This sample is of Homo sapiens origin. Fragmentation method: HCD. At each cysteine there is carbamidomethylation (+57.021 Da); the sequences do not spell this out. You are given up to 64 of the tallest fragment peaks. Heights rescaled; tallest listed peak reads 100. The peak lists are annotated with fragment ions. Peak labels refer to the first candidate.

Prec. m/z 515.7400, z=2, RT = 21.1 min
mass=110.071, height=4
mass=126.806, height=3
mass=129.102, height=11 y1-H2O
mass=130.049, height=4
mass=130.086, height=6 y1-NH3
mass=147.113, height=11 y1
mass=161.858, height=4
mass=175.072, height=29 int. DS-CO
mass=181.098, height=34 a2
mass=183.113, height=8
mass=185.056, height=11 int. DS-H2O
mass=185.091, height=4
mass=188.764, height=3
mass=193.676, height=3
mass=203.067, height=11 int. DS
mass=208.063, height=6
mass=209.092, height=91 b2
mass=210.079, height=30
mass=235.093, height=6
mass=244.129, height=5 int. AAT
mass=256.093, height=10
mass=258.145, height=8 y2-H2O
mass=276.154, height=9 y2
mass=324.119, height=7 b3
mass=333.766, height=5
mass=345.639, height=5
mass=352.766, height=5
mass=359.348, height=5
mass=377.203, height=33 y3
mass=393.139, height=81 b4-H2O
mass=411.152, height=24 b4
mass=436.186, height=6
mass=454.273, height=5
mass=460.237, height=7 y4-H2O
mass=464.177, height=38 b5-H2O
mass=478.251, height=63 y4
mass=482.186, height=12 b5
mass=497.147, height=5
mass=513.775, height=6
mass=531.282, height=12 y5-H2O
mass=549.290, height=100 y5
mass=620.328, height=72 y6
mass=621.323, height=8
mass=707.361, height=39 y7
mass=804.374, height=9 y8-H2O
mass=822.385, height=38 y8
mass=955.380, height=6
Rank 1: [Gln->pyro-Glu]-QPDSAATTEK, probability 99%
PTMs: cyclisation to pyroglutamate on the N-terminus | Intensity explained: 84% | From protein: Partner of Y14 and mago (PYM1, Q9BRP8) | Position in protein: 141-150 | Order not shown by the fragments: Q1-P2